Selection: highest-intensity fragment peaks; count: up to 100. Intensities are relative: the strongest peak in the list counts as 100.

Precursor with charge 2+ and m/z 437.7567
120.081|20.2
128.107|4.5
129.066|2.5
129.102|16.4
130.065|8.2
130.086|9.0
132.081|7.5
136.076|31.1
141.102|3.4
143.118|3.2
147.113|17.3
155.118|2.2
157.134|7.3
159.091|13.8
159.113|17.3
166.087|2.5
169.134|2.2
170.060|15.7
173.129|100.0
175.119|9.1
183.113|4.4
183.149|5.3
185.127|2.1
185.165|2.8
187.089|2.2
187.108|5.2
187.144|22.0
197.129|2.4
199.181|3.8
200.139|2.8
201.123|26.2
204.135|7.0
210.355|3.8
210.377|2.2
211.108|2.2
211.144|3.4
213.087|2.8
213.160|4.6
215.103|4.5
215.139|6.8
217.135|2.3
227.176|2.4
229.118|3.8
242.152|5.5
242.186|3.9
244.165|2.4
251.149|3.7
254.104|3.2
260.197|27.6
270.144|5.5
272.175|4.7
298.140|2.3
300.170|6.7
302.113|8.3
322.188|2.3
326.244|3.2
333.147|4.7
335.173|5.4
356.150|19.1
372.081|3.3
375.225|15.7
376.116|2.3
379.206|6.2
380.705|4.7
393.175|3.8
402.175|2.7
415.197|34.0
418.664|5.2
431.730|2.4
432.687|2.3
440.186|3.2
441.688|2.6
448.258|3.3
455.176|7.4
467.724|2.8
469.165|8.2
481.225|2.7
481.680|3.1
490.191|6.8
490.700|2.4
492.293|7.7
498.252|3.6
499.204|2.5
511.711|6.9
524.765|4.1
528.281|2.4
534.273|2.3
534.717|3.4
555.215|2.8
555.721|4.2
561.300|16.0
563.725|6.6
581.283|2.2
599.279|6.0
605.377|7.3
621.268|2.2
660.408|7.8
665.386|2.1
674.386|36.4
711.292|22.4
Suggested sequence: SILWDLK
Probability: 0.98
PTMs: none
Share of listed intensity explained: 40%
Cleavages seen: 5 of 6
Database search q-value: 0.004
Protein's organism: Homo sapiens
Precursor neutral mass: 873.499 Da
Annotation: 129.102 y1-H2O, 130.086 y1-NH3, 147.113 y1, 159.091 imm(W), 173.129 a2, 183.113 b2-H2O, 201.123 b2, 242.186 y2-H2O, 260.197 y2, 375.225 y3, 415.197 internal-LWD, 528.281 internal-ILWD, 561.300 y4, 674.386 y5

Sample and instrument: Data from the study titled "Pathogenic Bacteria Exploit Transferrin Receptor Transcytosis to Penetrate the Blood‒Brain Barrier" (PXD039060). The sample material stems from Homo sapiens. Recorded for this sample: strain: HBMEC (human brain microvascular endothelial cells). The proteins had been digested by trypsin. Acquired on Q Exactive HF with HCD.